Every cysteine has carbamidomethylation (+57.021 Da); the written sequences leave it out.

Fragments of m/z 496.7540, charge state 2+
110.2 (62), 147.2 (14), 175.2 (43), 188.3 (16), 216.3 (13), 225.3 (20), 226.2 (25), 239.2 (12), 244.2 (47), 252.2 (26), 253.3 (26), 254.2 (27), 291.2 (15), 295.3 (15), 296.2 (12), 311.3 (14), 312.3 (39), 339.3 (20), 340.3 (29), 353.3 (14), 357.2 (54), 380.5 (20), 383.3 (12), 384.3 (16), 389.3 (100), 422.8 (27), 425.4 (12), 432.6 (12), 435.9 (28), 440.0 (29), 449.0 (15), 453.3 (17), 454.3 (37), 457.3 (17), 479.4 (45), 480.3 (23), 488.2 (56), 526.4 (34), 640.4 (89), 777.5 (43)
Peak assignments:
175.2  y1
312.3  y2
425.4  y3
526.4  y4
640.4  y5
777.5  y6
389.3  y6 2+
440.0  y7 2+
216.3  b2
353.3  b3
188.3  a2
488.2  prec-H2O 2+
110.2  immonium H
Top hit: NTHNTLHR
Confidence: secure
Calculated monoisotopic mass: 991.4948 Da
Precursor error: -1.3 ppm
Bond coverage: 7 of 7
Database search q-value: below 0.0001
Source protein: Uncharacterized protein (SPN3US_0221, G5DEW4)
Location: 29-36
Organism: Salmonella phage

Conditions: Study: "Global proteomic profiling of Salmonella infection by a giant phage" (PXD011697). Sample species: Salmonella phage SPN3US. Sample conditions: material: cells; medium: M9CA medium with glucose. The proteins were cleaved with trypsin. Data were collected on Orbitrap Fusion Lumos. Expect fragment mass errors of up to 0.5 m/z.